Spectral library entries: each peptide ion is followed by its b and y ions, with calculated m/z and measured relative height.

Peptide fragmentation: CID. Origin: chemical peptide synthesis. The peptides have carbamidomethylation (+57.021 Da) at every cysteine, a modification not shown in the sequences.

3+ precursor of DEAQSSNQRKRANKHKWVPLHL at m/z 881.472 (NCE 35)
mz=269.161 int=38.4 <y2>
mz=316.114 int=1.1 <b3>
mz=382.245 int=6.3 <y3>
mz=444.173 int=2.0 <b4>
mz=479.298 int=100.0 <y4>
mz=515.303 int=1.1 <y8++>
mz=531.205 int=1.1 <b5>
mz=572.771 int=0.9 <b10++>
mz=578.366 int=17.9 <y5>
mz=579.351 int=6.6 <y9++>
mz=618.237 int=0.8 <b6>
mz=650.821 int=4.7 <b11++>
mz=671.891 int=2.3 <y11++>
mz=686.340 int=6.3 <b12++>
mz=743.361 int=19.0 <b13++>
mz=749.941 int=9.1 <y12++>
mz=764.445 int=15.5 <y6>
mz=807.409 int=60.3 <b14++>
mz=813.989 int=11.4 <y13++>
mz=892.540 int=11.0 <y7>
mz=1016.439 int=13.8 <b9>
mz=1029.599 int=17.5 <y8>
mz=1131.086 int=33.5 <b19++>
mz=1144.534 int=5.8 <b10>
mz=1157.694 int=15.5 <y9>
mz=1199.670 int=3.7 <y20++>
mz=1271.737 int=0.9 <y10>
mz=1300.635 int=1.6 <b11>
mz=1342.774 int=4.0 <y11>
mz=1485.715 int=0.9 <b13>
mz=1498.875 int=0.3 <y12>
mz=1613.810 int=0.2 <b14>

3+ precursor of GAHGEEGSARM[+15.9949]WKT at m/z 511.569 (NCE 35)
mz=248.160 int=20.0 <y2>
mz=266.125 int=15.0 <b3>
mz=291.119 int=1.1 <b6++>
mz=291.141 int=1.1 <y4++>
mz=323.146 int=3.2 <b4>
mz=363.146 int=2.0 <b8++>
mz=369.192 int=2.9 <y5++>
mz=404.710 int=2.6 <y6++>
mz=434.240 int=9.9 <y3>
mz=448.226 int=8.0 <y7++>
mz=452.189 int=47.3 <b5>
mz=476.715 int=30.7 <b10++>
mz=476.737 int=30.7 <y8++>
mz=541.258 int=6.8 <y9++>
mz=550.233 int=16.3 <b11++>
mz=581.231 int=11.4 <b6>
mz=581.275 int=11.4 <y4>
mz=605.780 int=5.3 <y10++>
mz=634.290 int=100.0 <y11++>
mz=638.253 int=4.3 <b7>
mz=643.273 int=84.2 <b12++>
mz=702.820 int=16.0 <y12++>
mz=707.320 int=61.6 <b13++>
mz=725.285 int=2.9 <b8>
mz=737.376 int=1.3 <y5>
mz=738.338 int=0.8 <y13++>
mz=796.322 int=2.1 <b9>
mz=808.413 int=0.8 <y6>
mz=895.445 int=1.6 <y7>
mz=952.423 int=0.4 <b10>
mz=952.467 int=0.4 <y8>
mz=1099.458 int=0.5 <b11>
mz=1210.552 int=0.2 <y10>
mz=1285.538 int=0.1 <b12>

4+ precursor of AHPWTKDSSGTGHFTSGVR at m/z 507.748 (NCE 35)
mz=166.108 int=5.5 <y3++>
mz=175.119 int=3.2 <y1>
mz=209.103 int=100.0 <b2>
mz=241.131 int=0.1 <b6+++>
mz=260.148 int=2.0 <y5++>
mz=268.477 int=0.3 <y7+++>
mz=274.187 int=0.6 <y2>
mz=287.484 int=0.4 <y8+++>
mz=297.145 int=0.2 <b5++>
mz=306.156 int=0.7 <b3>
mz=321.167 int=0.2 <y9+++>
mz=331.209 int=2.4 <y3>
mz=333.682 int=2.9 <y6++>
mz=337.495 int=0.7 <b9+++>
mz=340.174 int=0.3 <y10+++>
mz=356.502 int=0.2 <b10+++>
mz=361.193 int=0.8 <b6++>
mz=369.184 int=0.9 <y11+++>
mz=390.184 int=0.4 <b11+++>
mz=398.195 int=1.9 <y12+++>
mz=402.212 int=3.5 <y7++>
mz=418.241 int=15.7 <y4>
mz=418.706 int=15.7 <b7++>
mz=430.722 int=2.3 <y8++>
mz=436.537 int=5.6 <y13+++>
mz=454.878 int=18.6 <b13+++>
mz=462.222 int=3.7 <b8++>
mz=479.236 int=4.3 <y14+++>
mz=481.246 int=5.1 <y9++>
mz=492.235 int=8.5 <b4>
mz=505.738 int=0.1 <b9++>
mz=519.289 int=19.8 <y5>
mz=534.249 int=1.1 <b10++>
mz=537.583 int=7.3 <b15+++>
mz=553.273 int=8.6 <y11++>
mz=566.594 int=2.0 <b16+++>
mz=574.945 int=4.4 <y16+++>
mz=584.773 int=2.6 <b11++>
mz=585.601 int=2.1 <b17+++>
mz=593.283 int=6.5 <b5>
mz=596.789 int=16.6 <y12++>
mz=613.283 int=2.5 <b12++>
mz=618.624 int=1.2 <b18+++>
mz=652.982 int=5.0 <y18+++>
mz=654.302 int=18.7 <y13++>
mz=666.357 int=18.6 <y6>
mz=681.813 int=16.7 <b13++>
mz=718.350 int=4.0 <y14++>
mz=721.378 int=2.4 <b6>
mz=755.347 int=0.3 <b14++>
mz=768.874 int=22.8 <y15++>
mz=803.416 int=1.4 <y7>
mz=805.871 int=0.2 <b15++>
mz=836.405 int=1.0 <b7>
mz=849.387 int=0.3 <b16++>
mz=860.437 int=1.2 <y8>
mz=861.913 int=2.2 <y16++>
mz=961.485 int=0.8 <y9>
mz=1010.469 int=0.1 <b9>
mz=1018.506 int=0.9 <y10>
mz=1192.571 int=0.1 <y12>

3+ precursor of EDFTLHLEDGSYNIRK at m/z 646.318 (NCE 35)
mz=208.653 int=0.3 <y3++>
mz=245.077 int=3.8 <b2>
mz=265.674 int=1.6 <y4++>
mz=303.214 int=3.8 <y2>
mz=347.206 int=9.2 <y5++>
mz=372.172 int=0.3 <b6++>
mz=390.722 int=6.6 <y6++>
mz=392.145 int=1.1 <b3>
mz=416.298 int=7.5 <y3>
mz=419.233 int=100.0 <y7++>
mz=476.746 int=29.1 <y8++>
mz=493.193 int=2.6 <b4>
mz=493.235 int=2.6 <b8++>
mz=530.341 int=21.9 <y4>
mz=541.267 int=11.3 <y9++>
mz=579.259 int=1.6 <b10++>
mz=597.809 int=50.1 <y10++>
mz=606.277 int=2.1 <b5>
mz=622.775 int=3.2 <b11++>
mz=666.339 int=79.2 <y11++>
mz=693.404 int=16.2 <y5>
mz=704.307 int=1.0 <b12++>
mz=722.881 int=67.6 <y12++>
mz=743.336 int=3.5 <b6>
mz=761.328 int=2.0 <b13++>
mz=773.405 int=54.8 <y13++>
mz=780.436 int=6.5 <y6>
mz=837.458 int=13.1 <y7>
mz=846.939 int=54.7 <y14++>
mz=856.420 int=4.2 <b7>
mz=895.921 int=17.9 <b15++>
mz=904.452 int=4.7 <y15++>
mz=952.485 int=6.8 <y8>
mz=985.463 int=2.4 <b8>
mz=1081.527 int=4.0 <y9>
mz=1100.490 int=9.4 <b9>
mz=1157.511 int=0.6 <b10>
mz=1194.611 int=1.9 <y10>
mz=1244.543 int=0.7 <b11>
mz=1331.670 int=0.1 <y11>
mz=1407.606 int=0.1 <b12>
mz=1634.733 int=0.1 <b14>

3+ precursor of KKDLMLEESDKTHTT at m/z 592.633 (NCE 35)
mz=221.113 int=4.1 <y2>
mz=230.114 int=1.1 <y4++>
mz=243.158 int=2.4 <b4++>
mz=257.197 int=3.1 <b2>
mz=294.161 int=3.4 <y5++>
mz=308.678 int=1.1 <b5++>
mz=358.172 int=2.7 <y3>
mz=365.220 int=2.1 <b6++>
mz=372.224 int=3.6 <b3>
mz=395.190 int=5.1 <y7++>
mz=429.741 int=4.5 <b7++>
mz=459.220 int=2.3 <y4>
mz=459.712 int=7.0 <y8++>
mz=485.308 int=6.1 <b4>
mz=494.263 int=9.2 <b8++>
mz=524.233 int=11.9 <y9++>
mz=537.779 int=21.1 <b9++>
mz=580.775 int=100.0 <y10++>
mz=587.315 int=0.1 <y5>
mz=595.292 int=2.7 <b10++>
mz=616.349 int=5.5 <b5>
mz=646.295 int=3.7 <y11++>
mz=659.340 int=6.7 <b11++>
mz=702.342 int=11.0 <y6>
mz=702.837 int=11.0 <y12++>
mz=709.863 int=5.4 <b12++>
mz=729.433 int=12.0 <b6>
mz=760.351 int=30.8 <y13++>
mz=778.393 int=56.2 <b13++>
mz=789.374 int=11.1 <y7>
mz=824.398 int=84.4 <y14++>
mz=828.917 int=14.9 <b14++>
mz=858.475 int=13.2 <b7>
mz=918.416 int=6.5 <y8>
mz=987.518 int=5.2 <b8>
mz=1047.459 int=2.8 <y9>
mz=1074.550 int=0.8 <b9>
mz=1160.543 int=0.8 <y10>
mz=1189.577 int=4.7 <b10>
mz=1291.583 int=0.4 <y11>
mz=1317.672 int=0.1 <b11>
mz=1404.667 int=0.2 <y12>
mz=1418.720 int=0.1 <b12>
mz=1519.694 int=0.1 <y13>

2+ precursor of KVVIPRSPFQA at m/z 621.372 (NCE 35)
mz=218.114 int=0.5 <y2>
mz=228.171 int=3.1 <b2>
mz=269.192 int=0.3 <b5++>
mz=327.239 int=4.0 <b3>
mz=347.242 int=0.3 <b6++>
mz=353.188 int=0.1 <y6++>
mz=365.182 int=0.4 <y3>
mz=401.714 int=0.8 <y7++>
mz=439.285 int=0.5 <b8++>
mz=440.323 int=23.4 <b4>
mz=458.256 int=1.2 <y8++>
mz=462.235 int=1.6 <y4>
mz=512.819 int=2.3 <b9++>
mz=537.376 int=0.6 <b5>
mz=549.267 int=1.4 <y5>
mz=557.324 int=1.6 <y10++>
mz=576.848 int=15.0 <b10++>
mz=693.477 int=1.6 <b6>
mz=705.368 int=1.6 <y6>
mz=780.509 int=1.6 <b7>
mz=802.421 int=100.0 <y7>
mz=877.562 int=0.3 <b8>
mz=915.505 int=21.6 <y8>
mz=1014.573 int=47.7 <y9>
mz=1024.630 int=4.7 <b9>
mz=1113.641 int=23.3 <y10>
mz=1152.689 int=0.1 <b10>

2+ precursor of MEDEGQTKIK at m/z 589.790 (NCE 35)
mz=260.197 int=10.3 <y2>
mz=261.090 int=24.8 <b2>
mz=309.203 int=0.1 <y5++>
mz=337.713 int=2.7 <y6++>
mz=376.117 int=30.5 <b3>
mz=388.292 int=7.1 <y3>
mz=402.235 int=9.4 <y7++>
mz=459.748 int=62.8 <y8++>
mz=460.195 int=62.8 <b8++>
mz=489.340 int=18.7 <y4>
mz=505.160 int=10.3 <b4>
mz=524.269 int=21.7 <y9++>
mz=562.181 int=3.2 <b5>
mz=617.398 int=6.3 <y5>
mz=674.420 int=63.9 <y6>
mz=690.240 int=4.8 <b6>
mz=791.288 int=6.2 <b7>
mz=803.462 int=51.6 <y7>
mz=918.489 int=100.0 <y8>
mz=919.383 int=51.1 <b8>
mz=1032.467 int=35.8 <b9>
mz=1047.532 int=21.4 <y9>

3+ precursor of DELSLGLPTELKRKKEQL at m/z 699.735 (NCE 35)
mz=245.077 int=13.8 <b2>
mz=259.153 int=0.5 <y4++>
mz=260.160 int=0.3 <y2>
mz=323.200 int=0.2 <y5++>
mz=358.161 int=7.7 <b3>
mz=389.203 int=0.8 <y3>
mz=401.251 int=0.7 <y6++>
mz=445.193 int=5.3 <b4>
mz=465.298 int=0.4 <y7++>
mz=517.298 int=1.0 <y4>
mz=521.840 int=2.5 <y8++>
mz=558.277 int=2.4 <b5>
mz=586.362 int=4.1 <y9++>
mz=615.298 int=2.4 <b6>
mz=636.885 int=1.3 <y10++>
mz=648.856 int=0.9 <b12++>
mz=685.412 int=31.6 <y11++>
mz=726.906 int=0.5 <b13++>
mz=728.383 int=1.8 <b7>
mz=741.954 int=16.4 <y12++>
mz=770.464 int=70.8 <y13++>
mz=790.954 int=1.2 <b14++>
mz=801.494 int=0.7 <y6>
mz=825.435 int=0.4 <b8>
mz=827.007 int=49.9 <y14++>
mz=855.001 int=1.9 <b15++>
mz=870.523 int=100.0 <y15++>
mz=919.523 int=2.0 <b16++>
mz=927.065 int=50.2 <y16++>
mz=929.589 int=0.7 <y7>
mz=983.552 int=0.9 <b17++>
mz=991.586 int=0.2 <y17++>
mz=1042.673 int=0.6 <y8>
mz=1055.526 int=1.5 <b10>
mz=1168.610 int=0.7 <b11>
mz=1171.716 int=0.2 <y9>
mz=1369.816 int=0.2 <y11>

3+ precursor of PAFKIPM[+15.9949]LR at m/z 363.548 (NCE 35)
mz=169.097 int=16.3 <b2>
mz=175.119 int=1.9 <y1>
mz=218.123 int=0.2 <y3++>
mz=222.634 int=1.7 <b4++>
mz=266.649 int=41.3 <y4++>
mz=279.176 int=14.9 <b5++>
mz=288.203 int=4.2 <y2>
mz=316.166 int=4.4 <b3>
mz=323.191 int=5.8 <y5++>
mz=327.702 int=1.8 <b6++>
mz=387.239 int=14.8 <y6++>
mz=401.220 int=3.0 <b7++>
mz=435.238 int=3.4 <y3>
mz=444.261 int=11.6 <b4>
mz=457.762 int=0.9 <b8++>
mz=460.773 int=67.9 <y7++>
mz=496.292 int=100.0 <y8++>
mz=532.291 int=62.1 <y4>
mz=557.345 int=6.8 <b5>
mz=645.375 int=21.0 <y5>
mz=773.470 int=2.3 <y6>
mz=801.433 int=0.1 <b7>
mz=920.539 int=0.1 <y7>

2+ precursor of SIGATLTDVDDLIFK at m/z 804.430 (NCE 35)
mz=258.145 int=2.1 <b3>
mz=294.181 int=8.4 <y2>
mz=329.182 int=6.3 <b4>
mz=407.265 int=5.3 <y3>
mz=425.239 int=0.6 <y7++>
mz=430.230 int=5.6 <b5>
mz=520.349 int=5.5 <y4>
mz=533.277 int=1.2 <y9++>
mz=543.314 int=7.4 <b6>
mz=635.376 int=8.2 <y5>
mz=640.343 int=4.2 <y11++>
mz=644.361 int=7.6 <b7>
mz=675.861 int=5.5 <y12++>
mz=704.372 int=13.8 <y13++>
mz=750.403 int=24.0 <y6>
mz=759.388 int=9.8 <b8>
mz=760.914 int=3.3 <y14++>
mz=849.472 int=15.9 <y7>
mz=858.457 int=5.7 <b9>
mz=964.499 int=49.9 <y8>
mz=973.484 int=3.9 <b10>
mz=1065.546 int=100.0 <y9>
mz=1088.511 int=5.8 <b11>
mz=1178.630 int=35.4 <y10>
mz=1201.595 int=4.3 <b12>
mz=1279.678 int=34.4 <y11>
mz=1314.679 int=5.8 <b13>
mz=1350.715 int=2.4 <y12>
mz=1407.737 int=16.6 <y13>
mz=1461.747 int=3.4 <b14>

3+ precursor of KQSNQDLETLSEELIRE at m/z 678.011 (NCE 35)
mz=209.126 int=0.1 <y3++>
mz=257.161 int=0.3 <b2>
mz=304.162 int=12.7 <y2>
mz=330.190 int=0.3 <y5++>
mz=344.193 int=0.4 <b3>
mz=351.164 int=0.2 <b6++>
mz=394.711 int=0.3 <y6++>
mz=407.706 int=0.7 <b7++>
mz=417.246 int=10.2 <y3>
mz=438.227 int=0.7 <y7++>
mz=458.236 int=0.6 <b4>
mz=472.228 int=2.0 <b8++>
mz=494.769 int=0.7 <y8++>
mz=522.751 int=3.2 <b9++>
mz=530.330 int=5.3 <y4>
mz=545.293 int=0.9 <y9++>
mz=579.293 int=7.0 <b10++>
mz=586.294 int=1.0 <b5>
mz=659.372 int=6.6 <y5>
mz=666.356 int=6.8 <y11++>
mz=687.331 int=2.2 <b12++>
mz=701.321 int=1.5 <b6>
mz=751.852 int=10.1 <b13++>
mz=788.415 int=4.9 <y6>
mz=808.394 int=20.9 <b14++>
mz=814.405 int=1.7 <b7>
mz=864.936 int=37.5 <b15++>
mz=875.447 int=10.5 <y7>
mz=888.437 int=0.6 <y15++>
mz=942.987 int=100.0 <b16++>
mz=943.448 int=100.0 <b8>
mz=952.466 int=2.1 <y16++>
mz=988.531 int=0.8 <y8>
mz=1044.496 int=1.8 <b9>
mz=1089.579 int=0.8 <y9>
mz=1157.580 int=1.2 <b10>
mz=1218.621 int=0.2 <y10>
mz=1244.612 int=0.2 <b11>
mz=1331.705 int=0.1 <y11>
mz=1373.654 int=0.1 <b12>
mz=1502.697 int=0.1 <b13>

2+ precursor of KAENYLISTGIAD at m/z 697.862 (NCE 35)
mz=200.139 int=0.1 <b2>
mz=205.082 int=3.8 <y2>
mz=318.166 int=1.4 <y3>
mz=329.182 int=1.1 <b3>
mz=360.190 int=1.0 <b6++>
mz=375.187 int=2.9 <y4>
mz=443.225 int=1.4 <b4>
mz=460.248 int=0.9 <b8++>
mz=476.235 int=6.2 <y5>
mz=510.772 int=1.1 <b9++>
mz=539.282 int=11.3 <b10++>
mz=563.267 int=59.1 <y6>
mz=595.824 int=49.1 <b11++>
mz=606.288 int=8.7 <b5>
mz=631.343 int=35.6 <b12++>
mz=676.351 int=26.5 <y7>
mz=719.372 int=17.9 <b6>
mz=789.435 int=5.5 <y8>
mz=832.456 int=100.0 <b7>
mz=919.488 int=10.5 <b8>
mz=952.499 int=1.9 <y9>
mz=1020.536 int=9.9 <b9>
mz=1066.542 int=1.4 <y10>
mz=1077.557 int=20.4 <b10>
mz=1190.642 int=25.0 <b11>
mz=1195.584 int=0.4 <y11>
mz=1261.679 int=0.3 <b12>

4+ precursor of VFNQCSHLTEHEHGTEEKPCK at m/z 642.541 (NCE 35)
mz=221.116 int=0.3 <y5+++>
mz=247.144 int=11.4 <b2>
mz=264.130 int=0.1 <y6+++>
mz=266.649 int=1.2 <y4++>
mz=297.813 int=0.8 <y7+++>
mz=307.143 int=1.3 <y2>
mz=316.820 int=2.0 <y8+++>
mz=331.171 int=1.2 <y5++>
mz=361.187 int=2.1 <b3>
mz=395.692 int=0.4 <y6++>
mz=404.196 int=4.7 <y3>
mz=405.521 int=1.3 <y10+++>
mz=437.187 int=0.7 <b7++>
mz=446.216 int=2.0 <y7++>
mz=451.872 int=1.8 <b11+++>
mz=474.726 int=1.6 <y8++>
mz=489.246 int=0.8 <b4>
mz=494.221 int=2.9 <y12+++>
mz=532.291 int=3.7 <y4>
mz=540.572 int=2.4 <b13+++>
mz=543.256 int=8.2 <y9++>
mz=544.253 int=3.9 <b9++>
mz=559.579 int=1.7 <b14+++>
mz=565.598 int=4.7 <y14+++>
mz=593.262 int=3.6 <b15+++>
mz=611.285 int=12.1 <y15+++>
mz=649.276 int=0.5 <b5>
mz=661.334 int=3.1 <y5>
mz=676.307 int=3.9 <y11++>
mz=677.304 int=3.2 <b11++>
mz=679.290 int=3.0 <b17+++>
mz=736.308 int=18.7 <b6>
mz=736.325 int=18.7 <y18+++>
mz=741.825 int=3.5 <b12++>
mz=754.340 int=0.3 <b19+++>
mz=790.376 int=3.2 <y6>
mz=791.352 int=3.2 <y13++>
mz=807.683 int=2.0 <b20+++>
mz=810.355 int=3.9 <b13++>
mz=823.362 int=100.0 <y20+++>
mz=847.894 int=5.4 <y14++>
mz=873.367 int=1.2 <b7>
mz=889.389 int=1.0 <b15++>
mz=891.424 int=2.2 <y7>
mz=916.423 int=1.6 <y15++>
mz=948.445 int=2.7 <y8>
mz=953.910 int=7.8 <b16++>
mz=959.939 int=4.5 <y16++>
mz=986.451 int=0.5 <b8>
mz=1018.432 int=2.6 <b17++>
mz=1039.955 int=2.6 <y17++>
mz=1082.479 int=1.2 <b18++>
mz=1085.504 int=0.5 <y9>
mz=1087.499 int=0.9 <b9>
mz=1131.006 int=0.2 <b19++>
mz=1216.542 int=0.4 <b10>